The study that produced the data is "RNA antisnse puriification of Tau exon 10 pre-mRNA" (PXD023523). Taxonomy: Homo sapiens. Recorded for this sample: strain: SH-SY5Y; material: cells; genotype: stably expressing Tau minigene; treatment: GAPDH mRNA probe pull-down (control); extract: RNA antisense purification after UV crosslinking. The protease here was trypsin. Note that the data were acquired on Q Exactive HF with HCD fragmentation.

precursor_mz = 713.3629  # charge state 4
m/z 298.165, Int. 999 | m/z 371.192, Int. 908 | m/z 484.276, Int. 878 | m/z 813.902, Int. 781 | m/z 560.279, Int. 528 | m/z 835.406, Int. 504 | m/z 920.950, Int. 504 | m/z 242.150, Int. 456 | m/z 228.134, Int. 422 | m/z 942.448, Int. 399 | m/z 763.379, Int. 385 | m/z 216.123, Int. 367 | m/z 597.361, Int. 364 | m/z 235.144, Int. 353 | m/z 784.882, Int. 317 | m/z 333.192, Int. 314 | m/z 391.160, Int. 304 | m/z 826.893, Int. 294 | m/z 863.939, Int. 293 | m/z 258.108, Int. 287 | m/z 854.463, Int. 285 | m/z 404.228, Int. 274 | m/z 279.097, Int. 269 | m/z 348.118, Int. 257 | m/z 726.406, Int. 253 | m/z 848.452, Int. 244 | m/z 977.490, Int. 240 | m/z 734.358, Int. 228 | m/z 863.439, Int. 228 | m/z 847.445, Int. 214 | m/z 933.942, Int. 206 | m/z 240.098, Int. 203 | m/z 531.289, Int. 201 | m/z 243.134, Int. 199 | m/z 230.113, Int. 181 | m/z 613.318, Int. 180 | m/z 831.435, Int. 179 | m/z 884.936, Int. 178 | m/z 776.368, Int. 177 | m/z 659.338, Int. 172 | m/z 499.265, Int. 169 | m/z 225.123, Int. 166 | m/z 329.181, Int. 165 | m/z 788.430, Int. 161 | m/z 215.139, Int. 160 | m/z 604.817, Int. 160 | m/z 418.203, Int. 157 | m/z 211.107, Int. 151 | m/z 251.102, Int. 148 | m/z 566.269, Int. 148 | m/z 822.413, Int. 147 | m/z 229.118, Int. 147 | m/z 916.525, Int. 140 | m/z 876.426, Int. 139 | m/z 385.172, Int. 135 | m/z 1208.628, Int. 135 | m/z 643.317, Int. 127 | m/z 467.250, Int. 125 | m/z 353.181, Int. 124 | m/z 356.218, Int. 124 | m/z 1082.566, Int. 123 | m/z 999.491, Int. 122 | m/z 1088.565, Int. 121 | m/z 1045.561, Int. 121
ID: unidentified
Measured neutral mass: 2849.422 Da